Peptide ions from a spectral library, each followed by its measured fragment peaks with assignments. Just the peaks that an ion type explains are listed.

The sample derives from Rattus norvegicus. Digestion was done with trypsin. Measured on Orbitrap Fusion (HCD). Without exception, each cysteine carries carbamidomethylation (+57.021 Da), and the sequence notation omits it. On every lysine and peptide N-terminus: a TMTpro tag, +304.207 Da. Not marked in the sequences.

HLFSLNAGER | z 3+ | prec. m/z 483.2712
120.0809	266	imm F
158.0924	73	y1-NH3
173.1286	61	SL-CO internal
175.1190	218	y1
186.0875	25	NA internal
187.0715	17	GE internal
201.1234	27	SL internal
207.1129	21	FS-CO internal
221.6404	293	b1++
235.1078	24	FS internal
278.1825	115	b2++
287.1351	18	y2-NH3
304.1617	17	y2
305.2147	138	tag ion
315.1665	28	SLN internal
330.1812	21	y6++
344.1566	52	y3-NH3
351.7168	31	b3++
361.1833	59	y3
386.2275	111	b4-H2O++
395.2327	53	b4++
414.2787	264	a1
415.1938	44	y4-NH3
432.2204	103	y4
442.2736	999	b1
527.3630	37	a2
529.2369	85	y5-NH3
546.2634	207	y5
555.3578	174	b2
659.3474	107	y6
729.3534	21	y7-NH3
746.3794	265	y7
771.4469	22	b4-H2O
789.4574	17	b4
893.4476	144	y8
1006.5314	22	y9
Reliability: 99%

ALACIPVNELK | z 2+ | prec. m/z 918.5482
305.2143	282	tag ion
311.1714	62	PVN internal
345.1591	49	LAC internal
348.2565	272	a1
376.2515	689	b1
440.2140	131	PVNE internal
451.3198	641	y1
461.3409	68	a2
489.3354	413	b2
532.3773	35	a3
553.2978	72	PVNEL internal
560.3725	454	b3
564.4041	251	y2
692.4083	285	a4
693.4465	103	y3
720.4032	999	b4
805.4924	168	a5
807.4894	232	y4
833.4870	592	b5
906.5571	32	y5
985.5985	44	y6-H2O
1003.6099	881	y6
1029.6073	69	b7
1116.6932	78	y7
1143.6487	35	b8
1272.6932	57	b9
1276.7252	56	y8
1347.7634	51	y9
1385.7782	34	b10
1460.8502	32	y10
Reliability: 99%

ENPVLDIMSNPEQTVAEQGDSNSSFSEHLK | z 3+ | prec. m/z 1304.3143
199.1074	108	PE-CO internal
201.1234	105	TV internal
212.1031	110	NP internal
227.1026	178	PE internal
229.1186	86	LD internal
305.2140	185	tag ion
311.1712	96	NPV internal
351.2350	160	y3++
355.1613	365	PEQ internal
425.2403	153	PVLD internal
434.2571	471	b1
451.3197	761	y1
548.2998	999	b2
564.4037	449	y2
701.4615	240	y3
716.4265	142	a4
720.3782	139	y10++
744.4203	744	b4
830.5067	144	y4
857.5049	468	b5
917.5386	289	y5
934.9535	114	y14++
972.5319	947	b6
1085.6147	501	b7
1216.6527	241	b8
1238.6639	172	y8
1417.7284	263	b10
1611.7863	116	y12
Reliability: 99%

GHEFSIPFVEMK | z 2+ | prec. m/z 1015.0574
217.1337	57	PF-CO internal
245.1286	117	PF internal
267.1087	44	HE internal
305.2144	333	tag ion
334.2409	44	a1
344.1970	71	PFV internal
362.2359	307	b1
451.3199	553	y1
471.2997	170	a2
473.2394	94	PFVE internal
499.2949	345	b2
582.3604	447	y2
600.3425	189	a3
604.2784	42	PFVEM internal
628.3374	457	b3
693.3923	77	y3-H2O
711.4030	331	y3
747.4111	155	a4
775.4058	378	b4
810.4718	163	y4
834.4429	180	y11++
844.4271	510	b5-H2O
862.4375	692	b5
947.5272	275	a6
957.5115	388	b6-H2O
975.5216	520	b6
1054.5920	999	y6
1167.6760	84	y7
1219.6426	59	b8
1254.7080	39	y8
1401.7758	50	y9
1447.7565	46	b10
Reliability: 99%